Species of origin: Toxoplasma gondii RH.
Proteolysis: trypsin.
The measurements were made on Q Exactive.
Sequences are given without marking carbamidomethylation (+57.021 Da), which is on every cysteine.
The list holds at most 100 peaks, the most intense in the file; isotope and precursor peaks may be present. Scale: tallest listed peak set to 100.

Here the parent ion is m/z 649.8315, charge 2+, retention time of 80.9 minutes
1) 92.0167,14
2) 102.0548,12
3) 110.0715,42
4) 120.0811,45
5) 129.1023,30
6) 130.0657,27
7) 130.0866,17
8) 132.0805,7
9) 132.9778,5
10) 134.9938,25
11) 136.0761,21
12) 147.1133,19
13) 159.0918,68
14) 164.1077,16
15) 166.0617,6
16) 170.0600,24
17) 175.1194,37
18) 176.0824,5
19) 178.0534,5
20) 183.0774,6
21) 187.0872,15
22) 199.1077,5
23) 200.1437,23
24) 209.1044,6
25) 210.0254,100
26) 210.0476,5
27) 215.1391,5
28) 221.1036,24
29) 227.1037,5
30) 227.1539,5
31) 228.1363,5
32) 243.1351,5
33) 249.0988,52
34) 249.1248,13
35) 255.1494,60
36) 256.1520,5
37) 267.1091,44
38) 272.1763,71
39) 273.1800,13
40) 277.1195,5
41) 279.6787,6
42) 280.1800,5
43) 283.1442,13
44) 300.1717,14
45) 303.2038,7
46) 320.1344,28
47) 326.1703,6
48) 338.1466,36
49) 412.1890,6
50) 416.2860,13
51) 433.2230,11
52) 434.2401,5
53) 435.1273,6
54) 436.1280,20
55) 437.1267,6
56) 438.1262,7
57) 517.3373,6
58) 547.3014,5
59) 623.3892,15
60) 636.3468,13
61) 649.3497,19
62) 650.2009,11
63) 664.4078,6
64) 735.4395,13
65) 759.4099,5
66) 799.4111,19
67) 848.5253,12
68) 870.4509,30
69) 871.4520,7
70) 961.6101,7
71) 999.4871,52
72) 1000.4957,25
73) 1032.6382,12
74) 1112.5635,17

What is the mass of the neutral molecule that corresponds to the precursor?
The value is 1297.648 Da, the product of (m/z − 1.00728) and 2.

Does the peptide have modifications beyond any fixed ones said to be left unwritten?
Modifications to report: none.

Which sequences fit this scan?
WLEAYNAYLR (99%)

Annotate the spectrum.
175.1194 y1, 636.3468 y5, 799.4111 y6, 870.4509 y7, 999.4871 y8, 1112.5635 y9, 300.1717 b2, 434.2401 y3-NH3, 272.1763 a2, 102.0548 imm E, 136.0761 imm Y, 159.0918 imm W, 273.1800 a2 M+1, 871.4520 y7 M+1, 1000.4957 y8 M+1
Likely interfering peptide: EHALLAFTLGVK, charge 2, m/z 649.88; its peaks: 147.1133 y1, 267.1091 b2, 303.2038 y3, 338.1466 b3, 416.2860 y4, 517.3373 y5, 664.4078 y6, 735.4395 y7, 848.5253 y8, 961.6101 y9